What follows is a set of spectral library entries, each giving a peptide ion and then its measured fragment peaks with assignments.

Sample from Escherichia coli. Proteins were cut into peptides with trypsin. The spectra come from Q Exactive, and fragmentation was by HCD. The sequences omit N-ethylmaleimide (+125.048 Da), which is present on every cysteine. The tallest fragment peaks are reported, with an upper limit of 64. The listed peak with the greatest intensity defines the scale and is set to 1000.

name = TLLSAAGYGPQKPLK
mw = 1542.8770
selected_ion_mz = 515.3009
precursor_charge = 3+
#ProductMz,intensity,ion
101.071,174,imm Q
110.072,16,
115.087,16,internal AA-CO
121.078,51,
126.092,10,
126.128,12,
129.102,77,y1-H2O
130.086,41,y1-NH3
131.082,62,internal SA-CO
131.096,34,
136.076,148,imm Y
142.123,34,
143.082,18,internal AA
143.118,50,
147.113,77,y1
149.107,15,
155.082,20,internal GP
159.076,91,internal SA
159.089,11,
169.133,11,
173.128,52,internal LS-CO
175.120,14,
179.106,10,
183.114,76,internal LS-H2O
183.149,13,
187.130,22,
187.144,1000,a2
193.098,22,
201.123,36,internal LS
215.139,228,b2
222.046,46,
226.119,55,internal PQ
230.114,39,internal SAA
240.135,22,
246.181,15,
254.150,91,internal LSA-H2O
269.123,14,
270.180,36,
272.161,41,internal LSA
283.140,44,internal GPQ
287.137,27,internal SAAG
304.041,20,
318.144,52,internal YGP
354.213,59,internal PQK
357.249,98,y3
411.233,19,internal GPQK
422.205,11,
472.349,13,
485.346,17,y4
523.274,17,
609.329,10,
621.368,12,
710.453,59,y6
767.478,144,y7
930.547,36,y8
987.566,97,y9
1058.599,44,y10
1129.649,11,y11
1259.788,10,
1560.845,11,
Probability correct: 0.99

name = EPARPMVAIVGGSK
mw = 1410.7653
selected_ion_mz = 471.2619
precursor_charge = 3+
#ProductMz,intensity,ion
102.128,568,
110.071,458,
113.063,203,
129.102,585,y1-H2O
130.086,216,y1-NH3
131.097,62,
133.086,46,
136.076,182,
137.073,48,
145.112,114,
147.113,314,y1
149.107,100,
157.133,271,internal AI-CO
159.127,40,
173.105,40,
179.107,118,
181.096,47,
185.129,127,internal AI
185.165,117,
199.108,40,a2
201.105,45,
216.134,123,y2-H2O
218.619,58,b4-H2O++
219.102,46,
223.422,49,
234.144,237,y2
237.127,65,
252.135,44,
255.143,121,
267.146,55,b5-H2O++
273.156,49,y3-H2O
291.165,258,y3
330.180,43,y4-H2O
337.190,168,
348.186,1000,y4
353.172,44,
355.204,40,
408.230,51,
409.225,323,
429.247,56,y5-H2O
436.229,996,b4-H2O
443.208,69,
447.255,859,y5
453.239,122,
516.258,43,
523.305,48,
560.339,365,y6
581.326,134,
601.375,45,
631.377,375,y7
636.327,260,
664.322,702,b6-H2O
708.315,40,
730.446,62,y8
735.400,273,
745.383,41,
763.392,343,b7-H2O
806.435,200,
834.425,455,b8-H2O
836.428,54,
891.430,49,
919.516,118,
920.504,60,
947.514,103,b9-H2O
Probability correct: 0.99

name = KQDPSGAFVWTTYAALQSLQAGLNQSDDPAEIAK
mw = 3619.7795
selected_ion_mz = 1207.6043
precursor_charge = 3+
#ProductMz,intensity,ion
101.071,141,imm Q
120.081,104,b2-H2O++
129.102,403,y1-H2O
130.065,95,
130.086,158,y1-NH3
136.076,171,imm Y
147.113,272,y1
159.092,270,imm W
198.087,104,internal QS-H2O
200.139,73,y2-H2O
216.098,81,internal QS
218.150,488,y2
242.150,181,internal LQ
298.140,193,internal PAE
311.171,149,internal LQS-H2O
313.151,74,internal PSGA
329.182,145,internal LQS
331.234,327,y3
372.187,199,b3
411.225,106,internal PAEI
460.278,132,y4
559.288,103,internal PSGAFV
628.367,1000,y6
684.331,148,b7
733.357,92,
743.396,164,y7
746.383,74,
777.378,109,
777.880,124,
804.391,101,
812.897,115,
813.399,188,b8-H2O
831.402,121,b8
832.404,143,
858.433,75,
859.431,104,
870.438,81,y17-NH3++
930.469,285,b9
931.472,356,
945.453,197,y9
946.458,273,
1056.496,77,y10-NH3
1057.492,84,y10-NH3 isotope
1073.515,75,y10
1074.516,92,y10 isotope
1116.552,102,b10
1117.552,164,
1187.554,146,y11
1188.558,255,
1219.602,81,
1301.644,119,
1302.645,126,
1320.654,72,
1357.663,175,y13
1358.665,392,
1359.666,397,
1428.704,91,y14
1429.699,215,
1430.704,245,b27-H2O++
1540.746,81,
1541.740,87,
1554.749,73,
1558.755,74,
1625.785,97,
Probability correct: 0.99